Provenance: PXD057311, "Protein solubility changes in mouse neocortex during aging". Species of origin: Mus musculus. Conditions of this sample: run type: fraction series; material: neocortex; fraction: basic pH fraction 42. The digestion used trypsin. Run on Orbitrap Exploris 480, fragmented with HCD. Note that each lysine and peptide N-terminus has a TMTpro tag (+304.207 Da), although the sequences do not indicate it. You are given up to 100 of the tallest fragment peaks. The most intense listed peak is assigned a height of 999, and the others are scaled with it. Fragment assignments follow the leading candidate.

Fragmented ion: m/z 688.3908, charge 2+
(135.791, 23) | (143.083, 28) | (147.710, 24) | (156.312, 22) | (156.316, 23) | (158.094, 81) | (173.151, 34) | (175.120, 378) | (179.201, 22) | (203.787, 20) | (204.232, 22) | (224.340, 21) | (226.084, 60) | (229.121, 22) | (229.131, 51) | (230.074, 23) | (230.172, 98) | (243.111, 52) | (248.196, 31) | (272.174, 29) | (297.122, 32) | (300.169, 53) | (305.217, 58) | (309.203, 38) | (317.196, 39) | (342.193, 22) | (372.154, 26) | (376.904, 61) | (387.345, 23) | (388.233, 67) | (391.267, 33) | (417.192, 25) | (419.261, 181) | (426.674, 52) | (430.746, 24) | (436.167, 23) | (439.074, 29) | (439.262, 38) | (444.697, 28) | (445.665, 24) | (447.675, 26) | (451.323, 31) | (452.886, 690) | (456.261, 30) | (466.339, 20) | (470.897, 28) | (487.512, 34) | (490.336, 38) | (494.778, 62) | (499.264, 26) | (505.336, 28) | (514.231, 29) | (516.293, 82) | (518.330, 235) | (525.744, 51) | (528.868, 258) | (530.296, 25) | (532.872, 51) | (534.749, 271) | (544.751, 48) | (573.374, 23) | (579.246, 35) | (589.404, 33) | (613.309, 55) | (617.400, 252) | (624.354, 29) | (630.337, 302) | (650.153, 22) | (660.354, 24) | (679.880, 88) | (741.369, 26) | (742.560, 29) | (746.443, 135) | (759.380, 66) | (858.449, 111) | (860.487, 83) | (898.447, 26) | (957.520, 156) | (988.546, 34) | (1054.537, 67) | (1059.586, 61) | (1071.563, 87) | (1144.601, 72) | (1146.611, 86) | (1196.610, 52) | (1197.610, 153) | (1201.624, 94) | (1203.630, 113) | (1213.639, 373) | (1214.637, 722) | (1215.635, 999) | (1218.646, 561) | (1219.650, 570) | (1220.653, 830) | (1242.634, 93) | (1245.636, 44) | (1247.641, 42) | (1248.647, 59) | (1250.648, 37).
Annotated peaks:
y1 175.120
y3 317.196
y4 388.233
y5 516.293
y6 630.337
y7 759.380
y8 858.449
y9 957.520
b1 419.261
b2 518.330
b3 617.400
b4 746.443
b5 860.487
b6 988.546
b7 1059.586
y1-NH3 158.094
y2-NH3 229.131
y3-NH3 300.169
y5-NH3 499.264
y6-NH3 613.309
y7-H2O 741.369
a1 391.267
a2 490.336
a3 589.404
precursor-NH3++ 679.880
ENQ internal 372.154
cleaved tag 305.217
Proposed sequence: NVVENQAAAR
ID confidence: high, 99%
Monoisotopic mass: 1374.7540 Da | Error: +9.5 ppm | Bond coverage: 8 of 9 | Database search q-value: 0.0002 | Taxon: Mus musculus